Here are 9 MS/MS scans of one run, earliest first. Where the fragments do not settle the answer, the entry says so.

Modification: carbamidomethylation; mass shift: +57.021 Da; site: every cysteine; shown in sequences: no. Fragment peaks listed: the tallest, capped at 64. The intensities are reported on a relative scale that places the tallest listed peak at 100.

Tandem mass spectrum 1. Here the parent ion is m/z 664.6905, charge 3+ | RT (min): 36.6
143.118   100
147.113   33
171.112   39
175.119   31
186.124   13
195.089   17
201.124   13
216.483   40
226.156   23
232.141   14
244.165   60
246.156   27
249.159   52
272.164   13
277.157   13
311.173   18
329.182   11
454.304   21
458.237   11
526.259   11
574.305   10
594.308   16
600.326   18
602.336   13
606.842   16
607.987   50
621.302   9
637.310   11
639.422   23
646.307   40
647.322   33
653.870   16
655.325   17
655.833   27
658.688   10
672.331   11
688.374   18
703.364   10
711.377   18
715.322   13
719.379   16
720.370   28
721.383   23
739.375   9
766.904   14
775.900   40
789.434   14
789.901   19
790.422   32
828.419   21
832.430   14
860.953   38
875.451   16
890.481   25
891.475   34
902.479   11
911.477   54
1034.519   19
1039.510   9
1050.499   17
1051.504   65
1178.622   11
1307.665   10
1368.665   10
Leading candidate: GITGIEDKEAW(+15.99)HGKPLPK (weak); else GITGIEDKEAWH(+15.99)GKPLPK (very weak)
Too few site-determining ions to place the modification firmly.
Peak annotations, taking the likeliest candidate: 143.118 a2 | 244.165 y2 | 911.477 y16++ | 607.987 y16+++ | 775.900 y13++ | 171.112 b2 | 860.953 y15++ | 147.113 y1 | 639.422 y6 | 226.156 y2-H2O | 454.304 y4 | 311.173 b4-H2O | 711.377 y12++ | 653.870 y11++ | 766.904 y13-H2O++ | 832.430 y14++ | 272.164 b3 | 329.182 b4 | 1178.622 y10 | 902.479 y16-H2O++ | 658.688 prec-H2O+++ | 574.305 y15+++

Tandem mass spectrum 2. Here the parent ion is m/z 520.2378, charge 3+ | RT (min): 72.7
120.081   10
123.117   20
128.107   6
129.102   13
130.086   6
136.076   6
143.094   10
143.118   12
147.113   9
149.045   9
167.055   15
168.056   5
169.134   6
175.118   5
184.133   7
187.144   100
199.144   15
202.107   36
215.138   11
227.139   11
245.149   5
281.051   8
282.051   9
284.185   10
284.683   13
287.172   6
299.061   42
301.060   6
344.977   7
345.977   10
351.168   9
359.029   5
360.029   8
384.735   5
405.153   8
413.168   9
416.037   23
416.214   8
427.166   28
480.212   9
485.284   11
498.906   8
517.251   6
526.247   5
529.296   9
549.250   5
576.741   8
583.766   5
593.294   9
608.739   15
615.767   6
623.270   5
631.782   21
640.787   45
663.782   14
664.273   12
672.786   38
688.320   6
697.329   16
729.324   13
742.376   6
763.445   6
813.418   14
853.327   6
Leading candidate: TLNDELEIIEGM(+15.99)K with a calcium ion in place of two protons (+37.947 Da) (unlocalised) (strong)
Peak annotations: 187.144 a2 | 640.787 y11-CH4SO++ | 672.786 y11++ | 697.329 y12-CH4SO++ | 663.782 y11-H2O++ | 129.102 y1-H2O | 729.324 y12++ | 664.273 y11-NH3++ | 215.138 b2 | 147.113 y1 | 480.212 y4 | 593.294 y5 | 529.296 y5-CH4SO | 351.168 y3 | 416.214 y4-CH4SO | 498.906 prec-CH4SO+++ | 853.327 b7 | 130.086 y1-NH3 | 287.172 y3-CH4SO | 615.767 y10++ | 583.766 y10-CH4SO++

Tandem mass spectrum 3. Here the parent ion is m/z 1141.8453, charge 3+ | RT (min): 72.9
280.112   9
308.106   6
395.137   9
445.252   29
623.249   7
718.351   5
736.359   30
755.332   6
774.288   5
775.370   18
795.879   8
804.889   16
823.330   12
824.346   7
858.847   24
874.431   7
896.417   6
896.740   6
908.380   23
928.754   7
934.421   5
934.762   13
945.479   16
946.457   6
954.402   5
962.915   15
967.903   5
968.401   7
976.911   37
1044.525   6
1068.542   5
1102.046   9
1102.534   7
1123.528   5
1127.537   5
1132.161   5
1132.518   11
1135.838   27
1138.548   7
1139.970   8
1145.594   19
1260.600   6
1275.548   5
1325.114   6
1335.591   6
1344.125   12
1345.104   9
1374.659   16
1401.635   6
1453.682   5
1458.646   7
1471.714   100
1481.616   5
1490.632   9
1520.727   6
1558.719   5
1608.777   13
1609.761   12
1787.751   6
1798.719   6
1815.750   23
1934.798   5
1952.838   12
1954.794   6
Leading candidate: CFSIDNPGYEPEVVAVHPGGDTVAVGGTDGNVR and a calcium ion in place of two protons (+37.947 Da), position not fixed by the fragments (strong)
Peak annotations: 1471.714 y16 | 976.911 b17++ | 736.359 y16++ | 445.252 y4 | 1135.838 prec-H2O+++ | 1815.750 b16 | 1145.594 y12 | 775.370 y8 | 804.889 y17++ | 1374.659 y15 | 945.479 y10 | 1608.777 y17 | 1952.838 b17 | 1344.125 y27++ | 280.112 a2 | 395.137 b3 | 1102.046 y23++ | 1345.104 b26-NH3++ | 795.879 y17-H2O++ | 1139.970 b21++ | 968.401 b17-NH3++ | 1458.646 y29++ | 874.431 y9 | 623.249 b5 | 1335.591 y27-NH3++ | 1798.719 b16-NH3 | 308.106 b2 | 1044.525 y11 | 1787.751 a16 | 1260.600 y13 | 1453.682 y16-H2O | 1558.719 y31++ | 1481.616 b29-NH3++ | 718.351 y7 | 1275.548 b24++ | 967.903 b17-H2O++ | 1934.798 b17-H2O

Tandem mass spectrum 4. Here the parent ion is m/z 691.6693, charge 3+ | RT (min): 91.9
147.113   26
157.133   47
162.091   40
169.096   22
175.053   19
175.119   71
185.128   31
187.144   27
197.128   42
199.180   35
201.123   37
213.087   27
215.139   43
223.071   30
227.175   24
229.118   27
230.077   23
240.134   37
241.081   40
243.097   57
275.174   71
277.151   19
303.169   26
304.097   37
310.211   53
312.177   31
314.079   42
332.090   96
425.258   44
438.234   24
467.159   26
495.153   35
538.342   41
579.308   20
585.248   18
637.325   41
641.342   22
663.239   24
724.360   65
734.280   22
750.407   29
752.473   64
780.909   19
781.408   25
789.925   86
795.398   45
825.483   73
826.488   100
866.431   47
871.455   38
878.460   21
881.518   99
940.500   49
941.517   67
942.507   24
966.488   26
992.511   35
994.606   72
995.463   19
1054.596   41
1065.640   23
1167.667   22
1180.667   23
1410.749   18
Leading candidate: (+42.01)-CEYPAACNALETLLIHR (strong)
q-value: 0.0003
Peak annotations: 881.518 y7 | 332.090 b2 | 789.925 y14++ | 994.606 y8 | 175.119 y1 | 752.473 y6 | 425.258 y3 | 314.079 b2-H2O | 538.342 y4 | 871.455 y15++ | 304.097 a2 | 240.134 internal PAA | 495.153 b3 | 312.177 y2 | 467.159 a3 | 781.408 y14-NH3++ | 663.239 b5 | 1065.640 y9 | 734.280 b6 | 175.053 a1 | 585.248 internal PAACNA | 1410.749 y12

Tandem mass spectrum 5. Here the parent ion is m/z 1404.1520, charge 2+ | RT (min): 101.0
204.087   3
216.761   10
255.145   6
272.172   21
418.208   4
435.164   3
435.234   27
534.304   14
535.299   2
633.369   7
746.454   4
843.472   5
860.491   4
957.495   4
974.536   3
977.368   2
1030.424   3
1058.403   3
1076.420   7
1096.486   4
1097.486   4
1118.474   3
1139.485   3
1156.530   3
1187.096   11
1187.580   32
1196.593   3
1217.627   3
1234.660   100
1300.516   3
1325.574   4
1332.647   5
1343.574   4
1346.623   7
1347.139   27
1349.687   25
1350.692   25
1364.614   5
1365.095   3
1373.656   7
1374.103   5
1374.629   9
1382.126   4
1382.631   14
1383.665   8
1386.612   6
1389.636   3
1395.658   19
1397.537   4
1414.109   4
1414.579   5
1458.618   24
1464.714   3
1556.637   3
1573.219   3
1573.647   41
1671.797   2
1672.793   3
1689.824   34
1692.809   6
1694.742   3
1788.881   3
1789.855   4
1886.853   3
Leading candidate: no confident match

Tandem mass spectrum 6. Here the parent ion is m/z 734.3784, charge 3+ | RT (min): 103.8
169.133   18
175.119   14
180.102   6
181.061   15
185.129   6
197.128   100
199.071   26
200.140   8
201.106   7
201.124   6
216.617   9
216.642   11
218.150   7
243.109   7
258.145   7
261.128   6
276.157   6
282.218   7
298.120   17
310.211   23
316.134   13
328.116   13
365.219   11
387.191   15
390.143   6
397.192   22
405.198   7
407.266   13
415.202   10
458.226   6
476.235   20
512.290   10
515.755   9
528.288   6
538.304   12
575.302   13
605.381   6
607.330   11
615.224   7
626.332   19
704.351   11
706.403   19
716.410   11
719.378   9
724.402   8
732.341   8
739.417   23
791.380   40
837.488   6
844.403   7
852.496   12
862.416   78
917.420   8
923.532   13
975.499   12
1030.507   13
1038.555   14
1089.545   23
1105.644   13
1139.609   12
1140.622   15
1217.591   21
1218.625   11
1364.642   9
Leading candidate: (+26.02)-LGIPMSVLM(+15.99)GANIASEVAEEK (strong)
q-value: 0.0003
Peak annotations: 197.128 b2 | 862.416 y8 | 791.380 y7 | 310.211 b3 | 1089.545 y10 | 1217.591 y12 | 476.235 y4 | 706.403 b7-H2O | 169.133 a2 | 298.120 internal PMS-H2O | 387.191 y3-H2O | 407.266 b4 | 316.134 internal PMS | 575.302 y5 | 975.499 y9 | 538.304 b5 | 607.330 b6-H2O | 704.351 y6 | 415.202 internal PMSV | 1364.642 y13 | 724.402 b7 | 282.218 a3 | 243.109 internal GAN | 405.198 y3 | 844.403 y8-H2O | 258.145 y2-H2O | 276.157 y2 | 185.129 internal IA | 458.226 y4-H2O | 837.488 b8 | 261.128 internal LM(+15.99) | 528.288 internal PMSVL | 390.143 internal M(+15.99)GAN

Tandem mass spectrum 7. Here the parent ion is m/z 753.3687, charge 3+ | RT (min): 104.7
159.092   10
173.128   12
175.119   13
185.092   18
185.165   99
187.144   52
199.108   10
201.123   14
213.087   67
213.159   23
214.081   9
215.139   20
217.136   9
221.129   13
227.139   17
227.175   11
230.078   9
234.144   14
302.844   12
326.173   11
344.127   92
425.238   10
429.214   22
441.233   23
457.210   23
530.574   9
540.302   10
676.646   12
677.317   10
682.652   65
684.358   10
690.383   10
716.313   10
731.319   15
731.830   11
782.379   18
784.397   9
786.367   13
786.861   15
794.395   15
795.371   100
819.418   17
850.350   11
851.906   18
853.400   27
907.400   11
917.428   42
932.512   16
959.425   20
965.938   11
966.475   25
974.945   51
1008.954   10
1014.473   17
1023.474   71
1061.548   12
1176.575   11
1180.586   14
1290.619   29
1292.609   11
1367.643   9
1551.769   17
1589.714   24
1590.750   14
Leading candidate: LVPDMIPEVVSEQVSSYLSK plus a calcium ion in place of two protons (+37.947 Da), site not determined (very weak)
Peak annotations: 795.371 y14++ | 185.165 a2 | 344.127 internal PDM | 1023.474 y18++ | 682.652 y18+++ | 974.945 y17++ | 917.428 y16++ | 1589.714 y14 | 213.159 b2 | 457.210 internal PDMI | 851.906 y15++ | 1014.473 y18-H2O++ | 786.861 y14-NH3++ | 234.144 y2 | 786.367 y14-H2O++ | 326.173 internal PEV | 965.938 y17-H2O++ | 684.358 y6 | 425.238 b4

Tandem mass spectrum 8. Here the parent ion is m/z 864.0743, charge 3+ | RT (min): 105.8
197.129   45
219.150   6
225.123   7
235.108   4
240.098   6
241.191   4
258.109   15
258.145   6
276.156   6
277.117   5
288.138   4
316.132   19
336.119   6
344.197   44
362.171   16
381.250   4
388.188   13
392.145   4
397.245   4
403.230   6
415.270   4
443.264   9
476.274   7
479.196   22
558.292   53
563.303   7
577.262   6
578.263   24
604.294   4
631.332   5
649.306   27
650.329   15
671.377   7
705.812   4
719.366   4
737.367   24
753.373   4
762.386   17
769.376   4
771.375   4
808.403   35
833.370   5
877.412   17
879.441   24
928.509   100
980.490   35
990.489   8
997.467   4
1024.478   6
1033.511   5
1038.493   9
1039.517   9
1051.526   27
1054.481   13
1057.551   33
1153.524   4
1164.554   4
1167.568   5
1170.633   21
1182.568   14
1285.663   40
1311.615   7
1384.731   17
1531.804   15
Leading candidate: (+42.01)-ILQSSSEVGYDAMLGDFVNM(+15.99)VEK (very weak)
Peak annotations: 1054.481 y9 | 990.489 y9-CH4SO | 671.377 y6-CH4SO | 258.145 y2-H2O | 276.156 y2 | 1167.568 y10 | 769.376 b7-H2O | 241.191 a2 | 997.467 y8 | 397.245 b3

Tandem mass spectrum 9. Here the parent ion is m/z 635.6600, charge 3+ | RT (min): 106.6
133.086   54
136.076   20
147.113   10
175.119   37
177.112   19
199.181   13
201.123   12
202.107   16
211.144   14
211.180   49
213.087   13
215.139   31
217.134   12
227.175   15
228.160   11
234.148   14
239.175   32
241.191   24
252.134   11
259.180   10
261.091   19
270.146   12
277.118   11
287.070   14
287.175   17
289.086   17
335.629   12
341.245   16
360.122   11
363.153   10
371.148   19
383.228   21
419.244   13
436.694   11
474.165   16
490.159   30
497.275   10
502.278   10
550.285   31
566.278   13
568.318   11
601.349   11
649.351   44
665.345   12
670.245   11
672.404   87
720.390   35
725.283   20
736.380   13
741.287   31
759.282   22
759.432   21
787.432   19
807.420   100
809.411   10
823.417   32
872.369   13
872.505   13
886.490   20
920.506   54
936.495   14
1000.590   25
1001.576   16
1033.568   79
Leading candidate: (+42.01)-DMANP(+15.99)TALLLSAVMMLR (moderate); else (+42.01)-DM(+15.99)ANPTALLLSAVMMLR (very weak)
Too few site-determining ions to place the modification firmly.
Peak annotations, taking the likeliest candidate: 807.420 y7 | 920.506 y8 | 649.351 y5 | 175.119 y1 | 720.390 y6 | 741.287 b7-H2O | 550.285 y4 | 261.091 a2 | 289.086 b2 | 474.165 b4 | 419.244 y3 | 360.122 b3 | 670.245 b6-H2O

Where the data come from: Source species: Mus musculus. The sample: strain: C57BL/6; material: jejunum enterocytes. Enzyme: trypsin. Fragmentation type: HCD.